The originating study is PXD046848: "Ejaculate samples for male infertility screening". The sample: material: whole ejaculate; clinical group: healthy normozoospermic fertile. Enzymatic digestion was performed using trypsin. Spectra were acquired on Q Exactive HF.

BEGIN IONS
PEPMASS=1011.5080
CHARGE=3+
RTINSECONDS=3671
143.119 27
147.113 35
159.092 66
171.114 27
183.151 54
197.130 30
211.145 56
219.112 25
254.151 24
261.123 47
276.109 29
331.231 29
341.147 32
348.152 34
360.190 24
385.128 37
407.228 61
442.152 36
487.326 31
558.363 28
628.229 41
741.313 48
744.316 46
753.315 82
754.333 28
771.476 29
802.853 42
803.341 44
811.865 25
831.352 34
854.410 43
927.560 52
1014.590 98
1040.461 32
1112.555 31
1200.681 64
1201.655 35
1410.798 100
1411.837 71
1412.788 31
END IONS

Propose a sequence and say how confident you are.
SC(cam)HGWIIGEHGDSSVPLWSGVNVAGVALK (99%)

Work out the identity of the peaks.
{"y1": 147.113, "y3": 331.231, "y5": 487.326, "y6": 558.363, "y8": 771.476, "y10": 927.560, "y11": 1014.590, "y12": 1200.681, "y14": 1410.798, "b3": 385.128, "b4": 442.152, "b5": 628.229, "b6": 741.313, "b7": 854.410, "b9": 1040.461, "b15^2": 811.865, "b14-H2O^2": 753.315, "b15-H2O^2": 802.853, "int. IG-CO": 143.119, "int. IG": 171.114, "int. PL-CO": 183.151, "int. VP": 197.130, "int. PL": 211.145, "imm(W)": 159.092}

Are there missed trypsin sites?
No, none.